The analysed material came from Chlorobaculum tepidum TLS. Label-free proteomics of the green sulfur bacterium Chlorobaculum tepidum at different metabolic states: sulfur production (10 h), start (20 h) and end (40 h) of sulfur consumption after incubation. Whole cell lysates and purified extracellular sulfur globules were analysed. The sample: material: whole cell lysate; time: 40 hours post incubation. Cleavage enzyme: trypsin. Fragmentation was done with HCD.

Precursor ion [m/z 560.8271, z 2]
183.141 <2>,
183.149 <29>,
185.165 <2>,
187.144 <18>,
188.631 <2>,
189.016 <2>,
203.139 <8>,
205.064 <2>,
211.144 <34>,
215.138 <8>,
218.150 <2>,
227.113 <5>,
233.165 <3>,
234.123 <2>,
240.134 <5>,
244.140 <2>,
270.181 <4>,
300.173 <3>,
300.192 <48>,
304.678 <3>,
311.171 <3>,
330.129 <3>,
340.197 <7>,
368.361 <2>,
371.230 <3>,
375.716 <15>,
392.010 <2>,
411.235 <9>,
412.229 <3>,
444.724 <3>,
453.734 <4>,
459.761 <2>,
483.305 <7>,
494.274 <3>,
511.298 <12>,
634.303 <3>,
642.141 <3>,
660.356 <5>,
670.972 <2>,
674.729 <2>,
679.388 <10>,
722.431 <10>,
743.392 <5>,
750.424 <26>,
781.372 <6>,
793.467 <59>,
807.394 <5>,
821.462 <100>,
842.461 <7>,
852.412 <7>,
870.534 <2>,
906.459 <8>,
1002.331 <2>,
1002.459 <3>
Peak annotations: internal PL-CO 183.149, y2 203.139, internal PL 211.144, b2-NH3 227.113, internal PAA 240.134, b2 244.140, y3 300.192, b6(2+) 304.678, internal PAAA 311.171, b7(2+) 340.197, y4 371.230, b8(2+) 375.716, b9(2+) 411.235, b4 412.229, b10(2+) 459.761, a5 483.305, b5-NH3 494.274, b5 511.298, b7 679.388, a8 722.431, b8 750.424, a9 793.467, b9 821.462
First choice: SRPAVPAAAPLA, secure
Modified residues: none; Monoisotopic mass: 1119.6400 Da; Mass error: -0.4 ppm; Bonds covered: 8 of 11; Species: Chlorobaculum tepidum; Peptide ends: one end was not made by the enzyme